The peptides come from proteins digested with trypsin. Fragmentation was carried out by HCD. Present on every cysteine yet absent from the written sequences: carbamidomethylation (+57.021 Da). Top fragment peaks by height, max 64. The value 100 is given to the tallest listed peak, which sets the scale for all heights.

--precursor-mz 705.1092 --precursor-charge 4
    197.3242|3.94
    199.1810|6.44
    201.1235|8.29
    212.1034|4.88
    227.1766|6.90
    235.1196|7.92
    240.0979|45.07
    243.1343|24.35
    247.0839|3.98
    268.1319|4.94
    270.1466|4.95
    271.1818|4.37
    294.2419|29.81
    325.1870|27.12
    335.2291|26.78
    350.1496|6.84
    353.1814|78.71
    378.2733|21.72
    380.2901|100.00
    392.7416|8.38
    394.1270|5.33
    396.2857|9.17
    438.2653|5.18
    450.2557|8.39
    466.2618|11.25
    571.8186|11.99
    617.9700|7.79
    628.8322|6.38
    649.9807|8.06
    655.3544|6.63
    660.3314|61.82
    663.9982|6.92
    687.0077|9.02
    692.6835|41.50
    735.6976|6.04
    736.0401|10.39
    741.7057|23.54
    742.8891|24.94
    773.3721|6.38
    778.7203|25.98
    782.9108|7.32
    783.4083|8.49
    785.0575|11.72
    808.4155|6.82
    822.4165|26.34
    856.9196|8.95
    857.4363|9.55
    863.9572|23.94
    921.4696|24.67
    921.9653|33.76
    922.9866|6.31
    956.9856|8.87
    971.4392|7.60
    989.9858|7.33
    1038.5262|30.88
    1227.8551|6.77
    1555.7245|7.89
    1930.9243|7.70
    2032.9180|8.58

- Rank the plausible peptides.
  #1 [-17.0265]-QQLLEFPHDLEVEDLEDDIPRRK - 99%

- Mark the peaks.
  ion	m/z
internal-LL-CO	199.1810
a2	212.1034
internal-LL	227.1766
internal-PH	235.1196
b2	240.0979
internal-LE	243.1343
a3	325.1870
y5^2	335.2291
b3	353.1814
y6^2	392.7416
y7^2	450.2557
b4	466.2618
y10^2	628.8322
y16^3	660.3314
y17^3	692.6835
y18^3	741.7057
y12^2	742.8891
y20^3	822.4165
y14^2	863.9572
y15^2	921.4696
y15^2 isotope	921.9653
y16^2	989.9858
y17^2	1038.5262